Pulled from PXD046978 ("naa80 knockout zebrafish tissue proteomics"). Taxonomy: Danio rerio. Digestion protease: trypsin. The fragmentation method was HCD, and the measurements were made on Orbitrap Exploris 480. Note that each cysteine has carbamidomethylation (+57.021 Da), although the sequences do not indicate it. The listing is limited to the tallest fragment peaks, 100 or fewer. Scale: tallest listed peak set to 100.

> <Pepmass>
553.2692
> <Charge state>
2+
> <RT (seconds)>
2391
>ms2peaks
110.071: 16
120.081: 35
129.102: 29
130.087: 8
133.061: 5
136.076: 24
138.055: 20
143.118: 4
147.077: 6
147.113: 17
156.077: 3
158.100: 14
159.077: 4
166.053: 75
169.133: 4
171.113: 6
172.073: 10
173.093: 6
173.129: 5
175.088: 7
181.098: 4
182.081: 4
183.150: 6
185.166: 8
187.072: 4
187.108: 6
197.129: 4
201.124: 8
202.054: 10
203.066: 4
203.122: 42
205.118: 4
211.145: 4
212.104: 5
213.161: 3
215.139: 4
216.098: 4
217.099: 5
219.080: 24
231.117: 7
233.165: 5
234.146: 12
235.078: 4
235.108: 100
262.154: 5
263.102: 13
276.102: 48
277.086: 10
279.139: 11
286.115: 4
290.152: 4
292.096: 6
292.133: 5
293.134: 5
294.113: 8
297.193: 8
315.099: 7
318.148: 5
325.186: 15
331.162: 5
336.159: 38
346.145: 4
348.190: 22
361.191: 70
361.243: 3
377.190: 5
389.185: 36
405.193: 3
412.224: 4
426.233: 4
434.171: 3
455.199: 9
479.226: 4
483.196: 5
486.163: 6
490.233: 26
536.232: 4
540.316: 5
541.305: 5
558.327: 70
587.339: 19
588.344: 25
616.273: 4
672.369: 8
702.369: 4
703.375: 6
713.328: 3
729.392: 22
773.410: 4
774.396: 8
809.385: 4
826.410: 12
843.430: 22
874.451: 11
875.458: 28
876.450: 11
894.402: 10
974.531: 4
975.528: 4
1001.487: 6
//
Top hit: DFNGNPINSK
ID confidence: 99%
Molecular formula: C47H72N14O17 | Calculated mass: 1104.5200 Da | Precursor error: +3.5 ppm | Bonds covered: 7 of 9 | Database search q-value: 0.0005 | Species: Danio rerio | Neutral mass: 1104.524 Da | Specificity: one end was not made by the enzyme | Order taken from the database: D1-F2, P6-I7
Fragment annotation: [(120.081, "F immonium"), (129.102, "y(1)-H2O"), (130.087, "y(1)-NH3"), (147.113, "y(1)"), (234.146, "y(2)"), (235.108, "a(2)"), (263.102, "b(2)"), (286.115, "int(NGN)"), (325.186, "int(NPI)"), (331.162, "y(3)-NH3"), (348.190, "y(3)"), (412.224, "int(PINS)"), (434.171, "b(4)"), (540.316, "y(5)-H2O"), (541.305, "y(5)-NH3"), (558.327, "y(5)"), (672.369, "y(6)"), (729.392, "y(7)"), (826.410, "y(8)-NH3"), (843.430, "y(8)")]